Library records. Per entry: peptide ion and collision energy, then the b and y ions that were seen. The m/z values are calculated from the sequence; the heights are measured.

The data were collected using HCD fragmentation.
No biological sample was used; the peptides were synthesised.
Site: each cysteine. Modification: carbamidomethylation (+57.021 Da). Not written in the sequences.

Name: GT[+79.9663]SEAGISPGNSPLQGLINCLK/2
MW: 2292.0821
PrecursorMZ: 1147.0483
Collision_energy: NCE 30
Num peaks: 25
147.113 7 y1
260.197 8 y2
420.228 16 y3
455.117 3 b4
526.154 2 b5
534.270 49 y4
583.176 2 b6
647.354 28 y5
696.260 7 b7
755.906 53 y14²⁺
760.439 8 y6
783.292 9 b8
799.422 37 y15²⁺
817.460 49 y7
884.475 3 y17²⁺
919.993 6 y18²⁺
945.519 16 y8
1058.603 5 y9
1155.655 56 y10
1242.688 29 y11
1356.730 6 y12
1413.752 10 y13
1510.805 100 y14
1597.837 60 y15
1767.942 2 y17

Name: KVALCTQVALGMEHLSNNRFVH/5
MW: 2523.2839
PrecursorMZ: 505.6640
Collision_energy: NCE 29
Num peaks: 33
156.077 73 y1
228.171 3 b2
255.145 4 y2
286.665 6 b5²⁺
299.208 10 b3
337.189 5 b6²⁺
375.197 6 y9³⁺
401.218 5 b7²⁺
402.214 2 y3
412.292 26 b4
437.220 6 y7²⁺
461.891 5 y11³⁺
480.898 35 y12³⁺
493.762 11 y8²⁺
518.593 64 y13³⁺
542.272 67 y14³⁺
562.291 21 y9²⁺
572.323 23 b5
575.295 19 y15³⁺
618.318 6 b17³⁺
626.813 15 y10²⁺
672.358 4 y5
673.370 12 b6
701.365 2 b13²⁺
720.844 100 y12²⁺
777.386 38 y13²⁺
786.401 4 y6
801.429 21 b7
812.904 30 y14²⁺
862.438 7 y15²⁺
873.433 10 y7
900.497 3 b8
986.517 5 y8

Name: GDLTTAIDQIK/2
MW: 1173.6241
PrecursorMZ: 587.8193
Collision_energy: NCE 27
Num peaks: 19
147.113 9 y1
173.056 5 b2
260.197 5 y2
286.140 23 b3
387.187 28 b4
388.255 7 y3
394.729 2 y7²⁺
445.253 4 y8²⁺
488.235 4 b5
501.795 3 y9²⁺
503.282 26 y4
559.272 7 b6
616.366 41 y5
672.356 2 b7
687.404 62 y6
788.451 100 y7
889.499 64 y8
915.442 1 b9
1002.583 4 y9

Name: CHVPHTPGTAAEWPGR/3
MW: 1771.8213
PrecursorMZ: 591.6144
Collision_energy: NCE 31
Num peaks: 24
175.119 13 y1
298.097 79 b2
316.142 40 b5²⁺
329.193 53 y3
366.666 52 b6²⁺
397.165 95 b3
494.227 5 b9²⁺
515.273 63 y4
521.259 97 y10²⁺
529.745 19 b10²⁺
565.264 15 b11²⁺
571.783 21 y11²⁺
629.785 4 b12²⁺
640.313 6 y12²⁺
644.315 55 y5
688.839 6 y13²⁺
715.352 74 y6
732.325 30 b6
738.373 13 y14²⁺
786.389 47 y7
887.437 28 y8
944.458 52 y9
1041.511 100 y10
1142.559 6 y11

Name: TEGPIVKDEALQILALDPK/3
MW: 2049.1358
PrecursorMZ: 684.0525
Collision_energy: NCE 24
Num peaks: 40
147.113 3 y1
231.098 45 b2
244.166 95 y2
288.119 11 b3
328.703 3 y6²⁺
359.193 21 y3
385.245 5 y7²⁺
449.274 8 y8²⁺
472.277 18 y4
485.248 2 b9²⁺
498.256 6 b5
505.816 4 y9²⁺
520.767 12 b10²⁺
543.314 61 y5
577.309 15 b11²⁺
597.324 18 b6
641.338 78 b12²⁺
656.398 100 y6
663.369 1 y12²⁺
697.880 42 b13²⁺
725.419 2 b7
727.417 6 y13²⁺
754.422 13 b14²⁺
769.482 71 y7
776.951 6 y14²⁺
789.940 13 b15²⁺
846.483 3 b16²⁺
882.019 12 y16²⁺
897.540 37 y8
903.996 3 b17²⁺
910.530 64 y17²⁺
969.489 4 b9
975.051 2 y18²⁺
1010.624 4 y9
1040.526 31 b10
1153.610 20 b11
1210.704 1 y11
1281.668 12 b12
1325.731 1 y12
1394.753 2 b13

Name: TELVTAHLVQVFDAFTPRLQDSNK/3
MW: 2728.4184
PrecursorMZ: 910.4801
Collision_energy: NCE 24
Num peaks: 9
231.098 33 b2
344.182 67 b3
348.188 33 y3
638.836 33 y11²⁺
932.981 33 y16²⁺
1058.053 67 y18²⁺
1058.559 100 y9
1144.095 67 y20²⁺
1191.626 67 b21²⁺